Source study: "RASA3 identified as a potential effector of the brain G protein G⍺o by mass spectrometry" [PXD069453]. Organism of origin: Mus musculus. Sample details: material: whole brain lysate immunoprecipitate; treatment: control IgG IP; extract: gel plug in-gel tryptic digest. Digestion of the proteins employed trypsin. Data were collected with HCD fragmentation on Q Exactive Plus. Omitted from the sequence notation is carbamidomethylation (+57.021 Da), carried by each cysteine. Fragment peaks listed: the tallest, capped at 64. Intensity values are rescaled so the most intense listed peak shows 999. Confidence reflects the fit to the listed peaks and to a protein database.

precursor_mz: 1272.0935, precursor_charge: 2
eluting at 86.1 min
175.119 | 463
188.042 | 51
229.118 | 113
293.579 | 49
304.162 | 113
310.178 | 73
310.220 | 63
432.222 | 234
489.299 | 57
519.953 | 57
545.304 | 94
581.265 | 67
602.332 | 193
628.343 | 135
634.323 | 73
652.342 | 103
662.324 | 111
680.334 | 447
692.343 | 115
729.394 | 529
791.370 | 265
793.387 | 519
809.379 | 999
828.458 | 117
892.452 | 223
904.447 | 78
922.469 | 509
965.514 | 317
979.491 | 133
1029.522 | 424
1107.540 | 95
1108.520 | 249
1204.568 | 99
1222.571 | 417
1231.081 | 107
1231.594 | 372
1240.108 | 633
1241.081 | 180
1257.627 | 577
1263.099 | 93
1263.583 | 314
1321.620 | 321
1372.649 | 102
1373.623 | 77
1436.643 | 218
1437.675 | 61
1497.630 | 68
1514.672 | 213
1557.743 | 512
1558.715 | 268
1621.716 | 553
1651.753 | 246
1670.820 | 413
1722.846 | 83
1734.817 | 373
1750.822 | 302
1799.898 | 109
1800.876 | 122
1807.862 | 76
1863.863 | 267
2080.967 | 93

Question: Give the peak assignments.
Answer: 175.119: y1; 229.118: b2; 304.162: y2; 310.178: b3-18; 432.222: y3; 545.304: y4; 628.343: y5-64; 652.342: a7; 662.324: b7-18; 680.334: b7; 692.343: y5; 729.394: y6-64; 791.370: b8-18; 793.387: y6; 809.379: b8; 828.458: y7-64; 892.452: y7; 904.447: b9-18; 922.469: b9; 965.514: y8-64; 979.491: b10; 1029.522: y8; 1107.540: b11; 1108.520: y19^2; 1204.568: b12-18; 1222.571: b12; 1257.627: y10-64; 1263.099: precursor-18^2; 1263.583: precursor-17^2; 1321.620: y10; 1372.649: y11-64; 1436.643: y11; 1497.630: b14-17; 1514.672: b14; 1621.716: y13; 1651.753: b15; 1670.820: y14-64; 1734.817: y14; 1750.822: b16; 1863.863: y15; 2080.967: y18-64

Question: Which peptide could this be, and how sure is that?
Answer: EVVAGSHELGQDYEHVTM(ox)LQER, 99%

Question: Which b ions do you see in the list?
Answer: b2, b7, b8, b9, b10, b11, b12, b14, b15 and b16.

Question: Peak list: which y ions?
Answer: y1, y2, y3, y4, y5, y6, y7, y8, y10, y11, y13, y14, y15 and y19.